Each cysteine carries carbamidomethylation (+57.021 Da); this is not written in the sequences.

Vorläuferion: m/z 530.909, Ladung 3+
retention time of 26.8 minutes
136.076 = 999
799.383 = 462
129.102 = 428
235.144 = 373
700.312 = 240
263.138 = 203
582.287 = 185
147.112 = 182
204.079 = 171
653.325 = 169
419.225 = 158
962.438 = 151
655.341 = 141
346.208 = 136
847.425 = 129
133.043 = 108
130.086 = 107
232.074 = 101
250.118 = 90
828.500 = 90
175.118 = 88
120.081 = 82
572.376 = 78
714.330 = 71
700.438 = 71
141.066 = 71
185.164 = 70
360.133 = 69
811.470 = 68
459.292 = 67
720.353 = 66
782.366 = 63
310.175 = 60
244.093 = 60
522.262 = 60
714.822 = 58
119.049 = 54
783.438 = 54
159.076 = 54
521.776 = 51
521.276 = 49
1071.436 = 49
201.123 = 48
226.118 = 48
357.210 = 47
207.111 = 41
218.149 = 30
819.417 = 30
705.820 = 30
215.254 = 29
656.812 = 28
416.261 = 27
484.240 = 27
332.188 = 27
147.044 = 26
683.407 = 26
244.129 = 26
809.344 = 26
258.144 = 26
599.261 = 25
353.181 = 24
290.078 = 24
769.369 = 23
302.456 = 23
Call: YDKICEEAYSNAK (99%)
Mods: only the fixed ones; Elemental formula: C68H103N17O25S; Calculated mass: 1589.7032 Da; Explained intensity: 41%; Bond coverage: 10 of 12; Measured neutral mass: 1589.705 Da
Fragment assignments: y1-H2O (129.102); y1-NH3 (130.086); imm. C(cam) (133.043); imm. Y (136.076); y1 (147.112); y2-NH3 (201.123); y2 (218.149); y3 (332.188); DKI internal (357.210); y4 (419.225); y5 (582.287); y6 (653.325); y11^2 (656.812); y12-NH3^2 (705.820); y12^2 (714.330); y7 (782.366); b6 (809.344); y9 (1071.436)
Likely co-fragmented peptide: CAQQLLAQK (2+, m/z 530.28): b2 (232.074); y3 (346.208); b3 (360.133); y4 (459.292); y5 (572.376); y6 (700.438)

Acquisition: The sample is from Nasonia vitripennis. Protease: trypsin. Measurements were performed with Q Exactive HF as the instrument.